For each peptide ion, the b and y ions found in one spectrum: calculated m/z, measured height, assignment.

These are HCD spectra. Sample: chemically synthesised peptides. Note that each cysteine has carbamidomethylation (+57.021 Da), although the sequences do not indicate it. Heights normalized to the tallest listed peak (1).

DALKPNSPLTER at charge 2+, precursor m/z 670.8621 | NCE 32
175.119   0.05 (y_1)
187.071   0.10 (b_2)
300.155   0.05 (b_3)
457.241   0.03 (y_8++)
521.288   0.12 (y_9++)
577.830   0.01 (y_10++)
613.349   0.02 (y_11++)
615.346   0.04 (y_5)
702.378   0.03 (y_6)
816.421   0.04 (y_7)
913.474   1.00 (y_8)
1041.569   0.06 (y_9)

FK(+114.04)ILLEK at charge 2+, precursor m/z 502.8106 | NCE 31
147.113   0.50 (y_1)
276.155   0.37 (y_2)
389.239   0.44 (y_3)
390.214   0.22 (b_2)
429.276   0.08 (y_6++)
502.324   0.46 (y_4)
615.408   1.00 (y_5)
729.466   0.12 (b_5)
857.545   0.20 (y_6)

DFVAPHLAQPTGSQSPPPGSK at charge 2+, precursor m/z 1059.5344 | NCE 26
263.103   0.10 (b_2)
362.171   0.20 (b_3)
388.219   0.10 (y_4)
433.208   0.10 (b_4)
485.272   0.20 (y_5)
582.325   0.80 (y_6)
667.320   0.15 (b_6)
669.357   0.10 (y_7)
780.404   0.25 (b_7)
794.908   0.10 (y_16++)
843.434   1.00 (y_17++)
851.441   0.25 (b_8)
878.952   0.30 (y_18++)
979.500   0.35 (b_9)
1002.021   0.15 (y_20++)
1042.516   0.10 (y_11)
1139.569   0.55 (y_12)
1267.628   0.15 (y_13)
1338.665   0.30 (y_14)
1451.749   0.10 (y_15)
1536.744   0.25 (b_15)
1685.861   0.10 (y_17)

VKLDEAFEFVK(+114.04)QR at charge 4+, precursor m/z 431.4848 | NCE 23
175.119   0.11 (y_1)
228.171   0.07 (b_2)
228.644   0.05 (b_4++)
264.489   0.02 (y_5+++)
273.161   0.20 (y_3++)
293.166   0.10 (b_5++)
303.178   0.42 (y_2)
307.503   0.02 (y_6+++)
322.696   0.16 (y_4++)
328.684   0.22 (b_6++)
341.255   0.02 (b_3)
356.526   0.25 (y_7+++)
380.205   0.05 (y_8+++)
396.230   0.57 (y_5++)
402.219   0.06 (b_7++)
456.282   0.08 (b_4)
460.751   0.26 (y_6++)
466.740   0.14 (b_8++)
474.254   0.01 (b_11+++)
499.256   0.03 (y_11+++)
516.940   0.01 (b_12+++)
534.285   0.61 (y_7++)
540.274   0.04 (b_9++)
541.954   0.20 (y_12+++)
545.315   1.00 (y_3)
569.804   0.12 (y_8++)
585.324   0.31 (b_5)
634.325   0.01 (y_9++)
644.384   0.28 (y_4)
656.361   0.61 (b_6)
791.452   0.27 (y_5)
803.430   0.17 (b_7)
920.495   0.05 (y_6)
932.472   0.20 (b_8)
1079.541   0.06 (b_9)

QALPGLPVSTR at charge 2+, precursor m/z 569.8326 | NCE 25
200.103   0.20 (b_2)
313.187   0.51 (b_3)
363.199   0.02 (y_3)
413.743   0.38 (y_8++)
470.285   0.13 (y_9++)
559.320   0.33 (y_5)
580.345   0.03 (b_6)
672.404   0.01 (y_6)
729.425   0.05 (y_7)
826.478   1.00 (y_8)
939.562   0.09 (y_9)

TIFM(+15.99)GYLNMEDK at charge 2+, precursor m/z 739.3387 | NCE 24
147.113   0.02 (y_1)
215.139   0.24 (b_2)
262.140   0.06 (y_2)
362.207   0.12 (b_3)
391.182   0.04 (y_3)
509.243   0.07 (b_4)
522.223   0.04 (y_4)
558.739   0.05 (y_9++)
632.273   1.00 (y_10++)
636.266   0.10 (y_5)
688.815   0.02 (y_11++)
729.328   0.02 (b_6)
749.350   0.10 (y_6)
842.412   0.01 (b_7)
912.413   0.05 (y_7)
969.435   0.41 (y_8)
1116.470   0.18 (y_9)
1263.538   0.36 (y_10)

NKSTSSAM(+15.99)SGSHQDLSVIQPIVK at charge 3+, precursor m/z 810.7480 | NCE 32
147.113   0.28 (y_1)
243.145   0.50 (b_2)
246.181   0.34 (y_2)
330.177   0.28 (b_3)
431.225   0.06 (b_4)
456.318   1.00 (y_4)
584.377   0.12 (y_5)
596.257   0.10 (b_12++)
688.898   0.08 (y_12++)
697.461   0.24 (y_6)
717.799   0.08 (b_14++)
774.341   0.14 (b_15++)
796.529   0.10 (y_7)
804.441   0.10 (y_15++)
817.857   0.16 (b_16++)
867.392   0.20 (b_17++)
877.959   0.06 (y_16++)
883.561   0.24 (y_8)
913.477   0.08 (y_17++)
923.934   0.18 (b_18++)
956.993   0.08 (y_18++)
987.963   0.14 (b_19++)
996.645   0.10 (y_9)
1000.510   0.26 (y_19++)
1051.033   0.16 (y_20++)
1054.447   0.08 (b_11)
1094.549   0.66 (y_21++)
1111.672   0.24 (y_10)
1239.731   0.16 (y_11)
1520.843   0.08 (y_14)
1607.875   0.10 (y_15)

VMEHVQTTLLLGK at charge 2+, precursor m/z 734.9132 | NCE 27
147.113   0.38 (y_1)
204.134   0.84 (y_2)
231.116   0.21 (b_2)
317.218   0.59 (y_3)
430.302   0.33 (y_4)
497.218   0.67 (b_4)
520.266   0.12 (b_9++)
555.338   1.00 (y_10++)
576.808   0.10 (b_10++)
596.286   0.64 (b_5)
619.859   0.78 (y_11++)
685.379   0.45 (y_12++)
724.345   0.12 (b_6)
745.482   0.32 (y_7)
873.540   0.77 (y_8)
926.440   0.22 (b_8)
972.609   0.62 (y_9)
1039.524   0.43 (b_9)
1109.668   0.28 (y_10)
1152.608   0.85 (b_10)
1238.710   0.20 (y_11)
1265.692   0.33 (b_11)
1322.714   0.08 (b_12)

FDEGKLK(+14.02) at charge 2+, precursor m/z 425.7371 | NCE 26
161.128   0.16 (y_1)
263.103   0.63 (b_2)
274.213   0.13 (y_2)
294.689   0.19 (y_5++)
352.203   0.35 (y_6++)
392.145   0.06 (b_3)
402.307   0.04 (y_3)
449.167   0.01 (b_4)
459.329   0.51 (y_4)
577.262   0.02 (b_5)
588.372   1.00 (y_5)
690.346   0.04 (b_6)
703.398   0.97 (y_6)